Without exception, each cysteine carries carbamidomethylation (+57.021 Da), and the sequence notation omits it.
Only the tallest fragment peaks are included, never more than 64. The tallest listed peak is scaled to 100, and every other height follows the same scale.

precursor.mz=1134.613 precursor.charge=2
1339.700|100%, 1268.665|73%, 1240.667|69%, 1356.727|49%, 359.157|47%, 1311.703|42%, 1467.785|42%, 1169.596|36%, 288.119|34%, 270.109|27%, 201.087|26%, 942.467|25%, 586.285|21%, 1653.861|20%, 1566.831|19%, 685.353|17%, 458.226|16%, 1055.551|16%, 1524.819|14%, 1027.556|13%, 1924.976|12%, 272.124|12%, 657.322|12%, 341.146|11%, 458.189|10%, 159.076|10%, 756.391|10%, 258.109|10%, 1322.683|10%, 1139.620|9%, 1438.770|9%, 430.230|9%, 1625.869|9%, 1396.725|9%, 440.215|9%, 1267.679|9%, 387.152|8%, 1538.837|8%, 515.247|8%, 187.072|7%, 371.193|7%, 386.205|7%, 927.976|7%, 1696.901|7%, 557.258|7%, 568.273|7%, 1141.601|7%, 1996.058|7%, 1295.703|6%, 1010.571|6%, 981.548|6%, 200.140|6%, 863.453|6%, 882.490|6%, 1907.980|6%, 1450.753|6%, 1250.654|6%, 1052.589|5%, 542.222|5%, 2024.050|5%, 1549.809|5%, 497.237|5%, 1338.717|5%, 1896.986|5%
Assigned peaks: {"b2": 159.076, "internal-GE": 187.072, "internal-AK": 200.140, "internal-EA": 201.087, "internal-GEA": 258.109, "b3-H2O": 270.109, "internal-AEA": 272.124, "b3": 288.119, "b4-H2O": 341.146, "b4": 359.157, "internal-AEAV": 371.193, "internal-AKGE": 386.205, "internal-GEAE": 387.152, "a5": 430.230, "b5-H2O": 440.215, "b5": 458.226, "b6-H2O": 568.273, "b6": 586.285, "b7": 657.322, "b9": 942.467, "a10": 1027.556, "b10": 1055.551, "a11": 1141.601, "b11": 1169.596, "a12": 1240.667, "b12-H2O": 1250.654, "b12": 1268.665, "a13": 1311.703, "b13-NH3": 1322.683, "b13": 1339.700, "b14": 1467.785, "b15": 1524.819, "a16": 1625.869, "b16": 1653.861, "a19": 1896.986, "b19": 1924.976, "a20": 1996.058, "b20": 2024.050}
Peptide: ASEAVQAERINVAKGEAEAVIL, high, 99%
Modifications: none
Calculated monoisotopic mass: 2267.2121 Da
Protein match: Stomatin-like protein stl-1 (stl-1, H2FLJ1)
Organism: Caenorhabditis elegans
Neutral mass: 2267.211 Da
Order taken from the database: A1-S2, E8-R9, A17-A19

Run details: Source organism: Caenorhabditis elegans. Sample details: strain: syp-4::ha(ie29); gfp::cosa-1(meIs8); genotype: HA-tagged SYP-4, GFP-tagged COSA-1; material: meiotic nuclei from germline; time: young adult (48 hours after L1); medium: peptone-enriched nematode growth medium with E. coli OP50; treatment: bait: anti-HA antibody (SYP-4::HA); extract: anti-HA immunoprecipitation, in-gel digestion. Proteolysis was carried out with chymotrypsin.